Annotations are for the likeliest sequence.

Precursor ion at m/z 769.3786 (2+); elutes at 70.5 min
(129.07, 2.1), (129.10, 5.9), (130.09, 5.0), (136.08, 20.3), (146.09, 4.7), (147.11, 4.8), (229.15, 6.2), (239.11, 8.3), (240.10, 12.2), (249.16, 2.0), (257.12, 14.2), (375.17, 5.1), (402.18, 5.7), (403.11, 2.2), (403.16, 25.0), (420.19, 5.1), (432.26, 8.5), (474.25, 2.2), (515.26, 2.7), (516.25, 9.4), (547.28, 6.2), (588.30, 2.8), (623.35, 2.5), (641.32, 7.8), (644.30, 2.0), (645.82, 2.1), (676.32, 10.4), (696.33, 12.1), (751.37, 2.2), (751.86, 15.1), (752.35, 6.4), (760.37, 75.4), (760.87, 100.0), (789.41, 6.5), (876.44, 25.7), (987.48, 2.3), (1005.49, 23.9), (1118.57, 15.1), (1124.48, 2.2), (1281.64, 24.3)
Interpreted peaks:
p-NH3 2+: 760.87
p-H2O 2+: 760.37
y7: 876.44
b3-NH3: 403.16
y10: 1281.64
y8: 1005.49
Y immonium: 136.08
y9: 1118.57
b2: 257.12
b2-NH3: 240.10
b11 2+: 696.33
y5: 676.32
b4-NH3: 516.25
y3: 432.26
b2-H2O: 239.11
y10 2+: 641.32
y6: 789.41
y4: 547.28
y1-H2O: 129.10
b3-H2O: 402.18
b3: 420.19
y1-NH3: 130.09
y1: 147.11
b4-H2O: 515.26
y8-H2O: 987.48
Proposed peptide: QQYLQ[+0.9840]SIEDREK [0.99]
Molecular formula: C65H104N18O25
Theoretical neutral mass: 1536.7420 Da
Bond coverage: 9 of 11
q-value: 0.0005
Protein: Succinate dehydrogenase [ubiquinone] iron-sulfur subunit, mitochondrial (Sdhb, Q9CQA3)
Residues: 170-181
Observed mass: 1536.743 Da
Residues the ladder does not order: R10-E11

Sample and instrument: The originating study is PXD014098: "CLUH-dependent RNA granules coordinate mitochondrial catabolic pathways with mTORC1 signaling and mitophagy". The sample is from Mus musculus. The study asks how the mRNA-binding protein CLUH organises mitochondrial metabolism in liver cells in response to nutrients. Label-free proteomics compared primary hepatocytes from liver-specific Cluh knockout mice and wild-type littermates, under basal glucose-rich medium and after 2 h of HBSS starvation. Sample conditions: material: primary hepatocytes; genotype: liver-specific Cluh knockout. The enzyme used for digestion was trypsin. The spectra come from Q Exactive, and fragmentation was by HCD.